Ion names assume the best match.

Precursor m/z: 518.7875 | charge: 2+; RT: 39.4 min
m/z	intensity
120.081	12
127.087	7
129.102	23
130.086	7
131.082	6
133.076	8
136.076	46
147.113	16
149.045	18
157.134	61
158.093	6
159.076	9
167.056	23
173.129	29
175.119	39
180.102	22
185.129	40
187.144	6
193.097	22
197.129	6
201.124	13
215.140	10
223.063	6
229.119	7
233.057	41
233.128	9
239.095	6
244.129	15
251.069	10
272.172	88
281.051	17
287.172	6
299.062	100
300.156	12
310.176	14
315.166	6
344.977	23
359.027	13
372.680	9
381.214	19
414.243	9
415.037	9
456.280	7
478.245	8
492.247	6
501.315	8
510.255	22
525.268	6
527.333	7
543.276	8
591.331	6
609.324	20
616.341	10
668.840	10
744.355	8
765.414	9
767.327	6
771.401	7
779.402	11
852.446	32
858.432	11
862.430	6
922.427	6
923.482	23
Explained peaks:
mz,ion
129.102,y1-H2O
130.086,y1-NH3
136.076,imm(Y)
147.113,y1
157.134,a2
185.129,b2
244.129,internal-SGV
300.156,internal-VEA
310.176,y2
315.166,internal-ASGV
381.214,y3
492.247,y4-H2O
510.255,y4
609.324,y5
765.414,y7
852.446,y8
923.482,y9
Assignment: IASGVVEAYK, probability 99%
Precursor mass error: +0.4 ppm; Intensity explained: 34%; Bonds covered: 8 of 9; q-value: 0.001; From protein: Succinate--CoA ligase [ADP-forming] subunit beta (sucC, A0A918Q4J7); Stretches of unproven order: G4-V5

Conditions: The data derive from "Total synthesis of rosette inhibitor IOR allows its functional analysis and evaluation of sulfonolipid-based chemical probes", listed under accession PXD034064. Digestion of the proteins employed trypsin.